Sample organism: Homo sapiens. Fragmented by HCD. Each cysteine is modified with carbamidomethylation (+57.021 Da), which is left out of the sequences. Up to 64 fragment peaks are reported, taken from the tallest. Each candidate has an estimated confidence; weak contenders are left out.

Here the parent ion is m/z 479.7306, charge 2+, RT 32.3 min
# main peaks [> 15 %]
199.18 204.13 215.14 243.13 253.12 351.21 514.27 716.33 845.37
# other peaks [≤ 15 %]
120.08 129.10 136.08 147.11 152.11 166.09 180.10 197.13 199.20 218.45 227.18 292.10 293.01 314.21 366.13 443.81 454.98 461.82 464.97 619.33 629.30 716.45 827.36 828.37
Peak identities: y1 147.11; y2 204.13; y3 351.21; y4 514.27; y5 629.30; y6 716.33; y7 845.37; b2 243.13; y1-H2O 129.10; y7-H2O 827.36; a2 215.14; int SDY 366.13; immonium F 120.08; immonium Y 136.08
Putative IDs:
#1 LESDYFGK 99%
Mods: none
Mass error: +2.4 ppm
Explained intensity: 69%
Backbone bonds with an ion: 7 of 7
Order not shown by the fragments: none